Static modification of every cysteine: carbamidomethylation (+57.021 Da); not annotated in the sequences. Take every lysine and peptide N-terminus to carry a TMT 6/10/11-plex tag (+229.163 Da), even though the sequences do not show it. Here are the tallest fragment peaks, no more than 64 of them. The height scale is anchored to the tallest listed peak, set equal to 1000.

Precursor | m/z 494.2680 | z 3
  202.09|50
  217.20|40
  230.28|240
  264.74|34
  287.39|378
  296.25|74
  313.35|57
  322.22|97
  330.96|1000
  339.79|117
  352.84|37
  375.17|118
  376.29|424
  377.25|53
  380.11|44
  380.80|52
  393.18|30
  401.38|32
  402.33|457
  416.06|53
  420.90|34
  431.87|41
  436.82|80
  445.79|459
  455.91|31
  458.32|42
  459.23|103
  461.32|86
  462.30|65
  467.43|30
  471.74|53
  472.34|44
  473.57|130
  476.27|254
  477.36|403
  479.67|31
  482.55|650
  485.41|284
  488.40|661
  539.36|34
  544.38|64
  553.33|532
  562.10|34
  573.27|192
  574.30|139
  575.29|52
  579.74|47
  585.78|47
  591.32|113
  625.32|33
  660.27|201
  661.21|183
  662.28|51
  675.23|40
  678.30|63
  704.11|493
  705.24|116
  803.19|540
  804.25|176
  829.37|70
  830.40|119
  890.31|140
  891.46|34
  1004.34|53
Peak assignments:
- 296.25: y3 2+
- 339.79: y4 2+
- 376.29: y1
- 377.25: y1 isotope
- 402.33: b5 2+
- 436.82: b6-H2O 2+
- 445.79: b6 2+
- 459.23: y2-H2O
- 477.36: y2
- 488.40: prec-H2O 3+
- 553.33: b8 2+
- 573.27: y3-H2O
- 591.32: y3
- 660.27: y4-H2O
- 678.30: y4
- 704.11: b4
- 705.24: b4 isotope
- 803.19: b5
- 804.25: b5 isotope
- 890.31: b6
- 891.46: b6 isotope
- 1004.34: b7
First choice: ETDEVSNTK
Estimated probability: 0.99
Mods: only the fixed ones | Monoisotopic mass: 1479.7822 Da | Precursor error: -0.1 ppm | Explained intensity: 53% | Backbone bonds with an ion: 5 of 8 | Source protein: Protein PRRC2C (PRRC2C, Q9Y520) | Protein positions: 366-374 | Taxon: Homo sapiens | Residues the ladder does not order: E1-E4

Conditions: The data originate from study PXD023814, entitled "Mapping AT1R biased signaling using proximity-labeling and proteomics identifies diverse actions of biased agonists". organism=Homo sapiens. Recorded for this sample: material: cells (streptavidin-enriched proximity-labeled proteins); genotype: doxycycline-inducible AT1R-APEX overexpression; extract: biotin-streptavidin enrichment; method: TMT multiplexed labeling, Orbitrap. Digestion of the proteins employed trypsin. Method used for fragmentation: CID. Low-resolution MS/MS; allow 0.5 m/z on fragment masses.